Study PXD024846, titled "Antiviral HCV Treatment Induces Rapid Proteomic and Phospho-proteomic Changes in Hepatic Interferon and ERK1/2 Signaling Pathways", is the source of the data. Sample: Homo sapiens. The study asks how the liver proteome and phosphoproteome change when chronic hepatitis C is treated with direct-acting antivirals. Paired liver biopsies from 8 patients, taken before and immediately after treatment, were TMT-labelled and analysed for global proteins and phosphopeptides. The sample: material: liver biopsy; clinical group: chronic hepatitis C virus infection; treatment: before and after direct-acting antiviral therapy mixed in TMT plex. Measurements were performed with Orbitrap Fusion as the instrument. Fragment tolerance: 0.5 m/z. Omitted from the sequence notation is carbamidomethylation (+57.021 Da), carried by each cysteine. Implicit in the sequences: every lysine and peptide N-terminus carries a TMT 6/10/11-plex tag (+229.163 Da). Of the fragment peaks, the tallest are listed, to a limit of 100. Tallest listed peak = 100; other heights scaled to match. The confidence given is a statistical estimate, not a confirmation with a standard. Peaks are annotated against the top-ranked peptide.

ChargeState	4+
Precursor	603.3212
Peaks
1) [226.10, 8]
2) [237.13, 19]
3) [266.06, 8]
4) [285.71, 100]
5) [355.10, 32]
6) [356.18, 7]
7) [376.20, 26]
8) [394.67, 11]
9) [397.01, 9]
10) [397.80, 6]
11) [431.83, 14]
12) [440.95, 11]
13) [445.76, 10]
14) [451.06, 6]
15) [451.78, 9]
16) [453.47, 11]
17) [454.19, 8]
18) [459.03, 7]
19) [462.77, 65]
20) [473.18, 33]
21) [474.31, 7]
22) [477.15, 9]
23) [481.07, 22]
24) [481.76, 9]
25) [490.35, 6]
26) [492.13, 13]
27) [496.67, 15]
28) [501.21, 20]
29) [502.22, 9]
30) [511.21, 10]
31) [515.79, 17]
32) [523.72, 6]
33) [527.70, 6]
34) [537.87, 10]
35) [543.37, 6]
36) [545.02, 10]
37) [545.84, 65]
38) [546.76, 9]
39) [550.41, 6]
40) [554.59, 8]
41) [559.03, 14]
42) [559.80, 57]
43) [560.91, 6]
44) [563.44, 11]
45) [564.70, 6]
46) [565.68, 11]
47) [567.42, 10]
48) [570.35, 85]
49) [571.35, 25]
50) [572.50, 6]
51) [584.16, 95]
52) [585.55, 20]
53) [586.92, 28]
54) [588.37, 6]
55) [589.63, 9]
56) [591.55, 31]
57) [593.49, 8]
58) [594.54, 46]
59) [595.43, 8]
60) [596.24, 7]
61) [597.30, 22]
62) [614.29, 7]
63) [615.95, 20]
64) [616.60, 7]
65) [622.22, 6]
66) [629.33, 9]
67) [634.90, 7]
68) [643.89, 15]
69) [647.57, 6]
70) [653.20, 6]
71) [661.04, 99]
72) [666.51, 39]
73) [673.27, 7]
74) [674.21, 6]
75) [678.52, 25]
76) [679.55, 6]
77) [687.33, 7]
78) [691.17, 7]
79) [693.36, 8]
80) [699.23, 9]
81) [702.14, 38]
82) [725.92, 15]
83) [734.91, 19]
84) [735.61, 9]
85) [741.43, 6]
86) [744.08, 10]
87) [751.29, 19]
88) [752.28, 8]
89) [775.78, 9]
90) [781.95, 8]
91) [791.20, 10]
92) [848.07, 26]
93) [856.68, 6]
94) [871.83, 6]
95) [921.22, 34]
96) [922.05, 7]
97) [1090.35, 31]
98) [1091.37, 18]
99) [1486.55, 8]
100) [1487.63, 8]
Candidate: not identified